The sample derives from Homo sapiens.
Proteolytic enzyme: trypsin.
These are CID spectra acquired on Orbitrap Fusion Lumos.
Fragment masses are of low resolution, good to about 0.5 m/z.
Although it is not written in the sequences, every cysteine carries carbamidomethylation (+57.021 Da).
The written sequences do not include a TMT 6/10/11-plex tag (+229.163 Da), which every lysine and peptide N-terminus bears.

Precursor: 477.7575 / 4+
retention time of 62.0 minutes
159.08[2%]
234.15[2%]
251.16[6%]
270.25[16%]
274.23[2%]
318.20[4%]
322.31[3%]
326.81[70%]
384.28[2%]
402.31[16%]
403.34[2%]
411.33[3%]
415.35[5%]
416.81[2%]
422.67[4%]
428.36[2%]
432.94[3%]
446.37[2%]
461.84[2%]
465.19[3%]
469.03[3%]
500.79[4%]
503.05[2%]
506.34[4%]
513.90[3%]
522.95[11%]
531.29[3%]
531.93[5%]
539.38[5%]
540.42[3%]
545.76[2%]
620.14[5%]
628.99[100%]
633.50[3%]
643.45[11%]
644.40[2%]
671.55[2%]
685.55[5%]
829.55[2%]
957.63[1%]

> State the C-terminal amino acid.
R, that is, arginine.

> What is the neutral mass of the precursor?
1907.001 Da, the result of (m/z minus 1.00728) times 4.

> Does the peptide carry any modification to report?
No, nothing to report.

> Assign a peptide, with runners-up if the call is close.
LYHWQSPDIHQVR
Estimated probability: 99%

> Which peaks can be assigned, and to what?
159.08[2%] immonium W
234.15[2%] ?
251.16[6%] ?
270.25[16%] y4++
274.23[2%] y2+
318.20[4%] ?
322.31[3%] b3++
326.81[70%] y5++
384.28[2%] ?
402.31[16%] y3+
403.34[2%] y3+ isotope
411.33[3%] ?
415.35[5%] b4++
416.81[2%] ?
422.67[4%] ?
428.36[2%] ?
432.94[3%] y7++
446.37[2%] ?
461.84[2%] ?
465.19[3%] ?
469.03[3%] ?
500.79[4%] ?
503.05[2%] ?
506.34[4%] b2+
513.90[3%] b6-H2O++
522.95[11%] b6++ or y12+++
531.29[3%] y9-H2O++
531.93[5%] ?
539.38[5%] y4+
540.42[3%] ?
545.76[2%] ?
620.14[5%] ?
628.99[100%] b8++
633.50[3%] y10++
643.45[11%] b3+
644.40[2%] b3+ isotope
671.55[2%] ?
685.55[5%] b9++
829.55[2%] b4+
957.63[1%] b5+

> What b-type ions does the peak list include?
b2, b3, b4, b5, b8 and b9.

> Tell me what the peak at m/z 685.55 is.
mz=685.55; ion=b9++; description=the first 9 residues (LYHWQSPDI), charge 2+

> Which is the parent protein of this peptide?
GDP-fucose protein O-fucosyltransferase 2 (POFUT2, Q9Y2G5), residues 89 to 101.

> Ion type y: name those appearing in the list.
y2, y3, y4, y5, y7 and y10.